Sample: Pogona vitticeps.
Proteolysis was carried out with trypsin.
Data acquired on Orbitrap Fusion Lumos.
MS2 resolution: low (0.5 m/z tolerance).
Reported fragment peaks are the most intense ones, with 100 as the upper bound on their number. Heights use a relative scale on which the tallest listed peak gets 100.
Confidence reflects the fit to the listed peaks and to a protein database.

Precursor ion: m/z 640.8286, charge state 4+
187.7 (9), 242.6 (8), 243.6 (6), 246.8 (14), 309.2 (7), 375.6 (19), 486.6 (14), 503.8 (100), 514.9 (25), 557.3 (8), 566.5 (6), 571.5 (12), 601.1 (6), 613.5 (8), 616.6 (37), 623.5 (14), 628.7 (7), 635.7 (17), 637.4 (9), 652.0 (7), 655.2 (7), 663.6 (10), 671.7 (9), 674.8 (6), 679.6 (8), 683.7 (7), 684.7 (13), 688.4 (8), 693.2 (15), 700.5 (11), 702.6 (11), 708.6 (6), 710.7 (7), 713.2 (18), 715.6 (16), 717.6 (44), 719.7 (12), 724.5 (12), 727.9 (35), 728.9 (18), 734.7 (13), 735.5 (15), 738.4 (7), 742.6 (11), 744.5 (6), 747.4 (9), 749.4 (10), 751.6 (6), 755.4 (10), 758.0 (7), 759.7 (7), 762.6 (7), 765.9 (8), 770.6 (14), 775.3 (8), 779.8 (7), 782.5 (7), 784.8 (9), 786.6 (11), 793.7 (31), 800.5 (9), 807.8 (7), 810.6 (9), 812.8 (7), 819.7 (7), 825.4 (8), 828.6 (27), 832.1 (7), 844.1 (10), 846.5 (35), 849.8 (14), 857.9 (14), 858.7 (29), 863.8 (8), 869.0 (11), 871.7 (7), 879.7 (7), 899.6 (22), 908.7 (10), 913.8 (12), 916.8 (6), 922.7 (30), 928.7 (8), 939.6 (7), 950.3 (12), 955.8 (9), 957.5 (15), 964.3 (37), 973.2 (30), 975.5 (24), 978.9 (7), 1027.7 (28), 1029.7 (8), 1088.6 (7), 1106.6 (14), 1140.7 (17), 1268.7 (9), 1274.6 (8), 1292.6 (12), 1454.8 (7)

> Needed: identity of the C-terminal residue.
That is arginine (R).

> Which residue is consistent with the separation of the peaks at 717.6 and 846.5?
The two peaks differ by 128.9; this matches glutamate (E), residue mass 129.0.

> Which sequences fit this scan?
KKLETDIAQIQGEMEETIQEAR, confident

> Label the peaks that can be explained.
ion	m/z
y5	616.6
y6	717.6
y7	846.5
y8	975.5
y9	1106.6
y11	1292.6
b6	715.6
b7	828.6
b8	899.6
b9	1027.7
b10	1140.7
b11	1268.7
b12^2+	663.6
b13	1454.8
b13^2+	727.9
b14^2+	793.7
b16^2+	922.7
b17^2+	973.2
b18^2+	1029.7
y6-NH3	700.5
y8-H2O	957.5
y9-H2O	1088.6
b7-H2O	810.6
b16-H2O^2+	913.8
b17-H2O^2+	964.3
b15^2+ or y15-H2O^2+	857.9

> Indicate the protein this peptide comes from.
Myosin-4 (LOC110075082, A0ABM5FM99), residues 1729 to 1750; the same sequence is also encoded elsewhere (other genes: 1).

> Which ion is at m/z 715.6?
At m/z 715.6: b6, corresponding to the first 6 residues (KKLETD), charge 1+.